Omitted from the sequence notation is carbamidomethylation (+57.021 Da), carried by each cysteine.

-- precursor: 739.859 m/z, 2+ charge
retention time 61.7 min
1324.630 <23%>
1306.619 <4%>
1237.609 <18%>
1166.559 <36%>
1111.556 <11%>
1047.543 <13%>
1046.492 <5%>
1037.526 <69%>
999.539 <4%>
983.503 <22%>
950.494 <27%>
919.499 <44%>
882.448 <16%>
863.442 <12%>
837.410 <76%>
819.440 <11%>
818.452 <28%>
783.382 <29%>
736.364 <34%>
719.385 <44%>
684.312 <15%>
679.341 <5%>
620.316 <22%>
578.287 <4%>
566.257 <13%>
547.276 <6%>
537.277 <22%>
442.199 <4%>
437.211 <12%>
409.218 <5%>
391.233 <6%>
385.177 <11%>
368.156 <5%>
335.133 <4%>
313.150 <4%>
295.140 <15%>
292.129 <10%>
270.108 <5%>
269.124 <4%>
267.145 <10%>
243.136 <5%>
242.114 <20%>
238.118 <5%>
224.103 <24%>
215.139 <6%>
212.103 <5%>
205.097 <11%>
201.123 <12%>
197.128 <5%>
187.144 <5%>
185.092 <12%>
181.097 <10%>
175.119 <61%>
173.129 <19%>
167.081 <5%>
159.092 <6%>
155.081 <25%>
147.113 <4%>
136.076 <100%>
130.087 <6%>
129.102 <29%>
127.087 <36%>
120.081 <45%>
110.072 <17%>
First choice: FGYQTVVM(ox)GASFR, 0.99
Modified residues: oxidation on M8
Molecular formula: C67H99N17O19S
Intensity explained: 41%
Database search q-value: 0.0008
Protein: Transaldolase (DPMN_053772, A0A9D4HP54)
Peaks accounted for: 136.076 imm(Y); 175.119 y1; 120.081 imm(F); 719.385 y7-CH4SO; 919.499 y9-CH4SO; 783.382 y7; 818.452 y8-CH4SO; 983.503 y9; 537.277 y5; 620.316 y6-CH4SO; 882.448 y8; 684.312 y6; 205.097 b2; 1111.556 y10; 547.276 y10-H2O 2+; 409.218 y3; 368.156 b3

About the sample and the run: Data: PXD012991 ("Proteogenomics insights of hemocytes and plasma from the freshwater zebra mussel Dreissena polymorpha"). Sample source (organism): Dreissena polymorpha. The proteins were cleaved with trypsin. Instrument for these spectra: Q Exactive.